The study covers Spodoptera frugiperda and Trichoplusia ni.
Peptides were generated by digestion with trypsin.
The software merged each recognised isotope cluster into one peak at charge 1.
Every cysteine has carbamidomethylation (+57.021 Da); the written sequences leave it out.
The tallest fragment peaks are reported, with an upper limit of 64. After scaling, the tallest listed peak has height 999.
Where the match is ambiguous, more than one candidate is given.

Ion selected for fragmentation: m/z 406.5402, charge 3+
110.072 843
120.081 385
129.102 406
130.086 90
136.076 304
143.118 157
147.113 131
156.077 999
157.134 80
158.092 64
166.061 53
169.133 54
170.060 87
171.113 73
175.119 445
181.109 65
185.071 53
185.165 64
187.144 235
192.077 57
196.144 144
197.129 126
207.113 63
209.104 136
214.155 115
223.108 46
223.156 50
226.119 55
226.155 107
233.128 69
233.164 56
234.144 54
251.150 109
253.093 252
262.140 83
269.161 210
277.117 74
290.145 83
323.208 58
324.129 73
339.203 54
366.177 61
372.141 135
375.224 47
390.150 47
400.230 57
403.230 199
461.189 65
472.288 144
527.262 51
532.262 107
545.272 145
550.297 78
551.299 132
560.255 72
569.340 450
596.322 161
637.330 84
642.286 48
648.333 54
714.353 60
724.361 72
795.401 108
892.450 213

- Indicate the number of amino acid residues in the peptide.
  The peptide has 10 residues.

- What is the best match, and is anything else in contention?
  * VAHDHIFEIH [0.99]

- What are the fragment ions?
  156.077 y(1), 269.161 y(2), 545.272 y(4), 171.113 b(2), 560.255 b(5), 251.150 y(2)-H2O, 527.262 y(4)-H2O, 143.118 a(2), 532.262 a(5), 324.129 int(AHD), 366.177 int(DHI), 390.150 int(HDH), 461.189 int(AHDH), 110.072 imm H, 120.081 imm F

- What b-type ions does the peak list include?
  b2 and b5.

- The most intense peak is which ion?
  Assignment for m/z 156.077: y(1), i.e. the last residue (H), charge 1+.

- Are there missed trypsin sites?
  No missed cleavages.

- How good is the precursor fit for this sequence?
  Error in ppm: -0.1 (calculated m/z 406.5402).